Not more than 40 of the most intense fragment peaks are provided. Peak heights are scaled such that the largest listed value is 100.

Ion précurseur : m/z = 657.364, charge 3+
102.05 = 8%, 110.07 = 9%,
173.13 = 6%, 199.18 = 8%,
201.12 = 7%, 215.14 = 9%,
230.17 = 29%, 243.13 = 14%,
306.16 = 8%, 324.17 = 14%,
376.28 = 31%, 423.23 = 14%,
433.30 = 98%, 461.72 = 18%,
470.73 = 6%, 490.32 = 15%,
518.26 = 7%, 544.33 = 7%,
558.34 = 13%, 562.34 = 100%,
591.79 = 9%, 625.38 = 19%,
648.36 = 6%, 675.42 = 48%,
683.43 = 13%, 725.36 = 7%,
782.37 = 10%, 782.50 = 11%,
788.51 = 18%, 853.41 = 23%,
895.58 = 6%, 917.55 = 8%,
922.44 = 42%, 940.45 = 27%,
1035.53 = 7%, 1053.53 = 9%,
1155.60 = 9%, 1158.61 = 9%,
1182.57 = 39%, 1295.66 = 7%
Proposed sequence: VSHVSTGGGASLELLEGK(tmt)
Estimated confidence: 99%
Calculated monoisotopic mass: 1969.0683 Da | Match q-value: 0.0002 | Stretches of unproven order: V1-H3, S5-G8
Peaks accounted for: E immonium at 102.05; H immonium at 110.07; int SL-CO at 173.13; int SL at 201.12; int LE-CO at 215.14; intact tag at 230.17; int LE at 243.13; b3 at 324.17; y1 at 376.28; b4 at 423.23; y2 at 433.30; b11-H2O^2+ at 461.72; b11^2+ at 470.73; b12-H2O^2+ at 518.26; y3-H2O at 544.33; y3 at 562.34; b13^2+ at 591.79; y4 at 675.42; b8 at 725.36; b9 at 782.37; y5 at 788.51; b10 at 853.41; y6 at 917.55; b11-H2O at 922.44; b11 at 940.45; b12-H2O at 1035.53; b12 at 1053.53; b13 at 1182.57; b14 at 1295.66

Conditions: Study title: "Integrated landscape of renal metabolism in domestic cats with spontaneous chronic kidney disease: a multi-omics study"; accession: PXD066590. This sample is of Felis catus origin. Recorded for this sample: material: kidney cortex. Protease used: trypsin. Note that the instrument was Orbitrap Fusion Lumos.